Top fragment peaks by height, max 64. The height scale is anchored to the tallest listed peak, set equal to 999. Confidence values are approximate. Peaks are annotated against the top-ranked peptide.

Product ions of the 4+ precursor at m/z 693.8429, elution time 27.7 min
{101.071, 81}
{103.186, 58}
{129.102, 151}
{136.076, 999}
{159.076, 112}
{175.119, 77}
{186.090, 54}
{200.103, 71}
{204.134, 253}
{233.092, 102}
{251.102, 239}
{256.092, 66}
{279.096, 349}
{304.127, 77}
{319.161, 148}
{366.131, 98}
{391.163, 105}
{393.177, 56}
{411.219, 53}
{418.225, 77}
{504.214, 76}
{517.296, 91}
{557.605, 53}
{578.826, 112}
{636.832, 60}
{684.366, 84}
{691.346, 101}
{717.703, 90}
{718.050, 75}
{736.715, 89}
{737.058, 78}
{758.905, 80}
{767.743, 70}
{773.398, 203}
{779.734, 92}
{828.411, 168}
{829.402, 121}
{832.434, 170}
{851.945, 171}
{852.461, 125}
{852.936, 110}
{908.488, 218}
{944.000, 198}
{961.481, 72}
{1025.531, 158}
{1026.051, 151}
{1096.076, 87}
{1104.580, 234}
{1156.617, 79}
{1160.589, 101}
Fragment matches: y(2) +GK = 204.134, y(3) +D = 319.161, y(4) +V = 418.225, y(5) +V = 517.296, y(8) +DSI = 832.434, y(9) +E = 961.481, y(14)++ = 758.905, y(16)++ +AD = 851.945, y(17)++ +L = 908.488, y(18)++ +A = 944.000, y(19)++ +Y = 1025.531, y(20)+++ +T = 717.703, y(21)++ +G = 1104.580, y(21)+++ = 736.715, b(2) +YD = 279.096, b(3) +S = 366.131, y(1)-H2O = 129.102, y(12)-NH3++ = 636.832, y(21)-NH3++ = 1096.076, a(2) = 251.102, int SA = 159.076, int AQ = 200.103, int GTYA = 393.177, imm. Q = 101.071, imm. Y = 136.076
Ranking:
1. YDSAQGTYALADKVEAKEDSIVVDGK (almost certain, 99%)
Molecular formula: C120H190N30O45; Monoisotopic mass: 2771.3501 Da; Intensity explained: 65%; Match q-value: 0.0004; Organism: Eubacterium maltosivorans; Stretches of unproven order: Y1-D2, A4-Q5, A11-D12, K13-K17, D19-I21, G25-K26

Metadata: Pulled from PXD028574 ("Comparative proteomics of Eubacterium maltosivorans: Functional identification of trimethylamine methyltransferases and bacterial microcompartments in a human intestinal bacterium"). Sample from Eubacterium maltosivorans. Sample details: material: cells; medium: basal medium with 2.5 g/L peptone and 2.5 g/L yeast extract; treatment: betaine; dose: 20 mM; time: late exponential phase. Protein digestion was performed with trypsin. The spectra come from Orbitrap Exploris 480, and fragmentation was by HCD.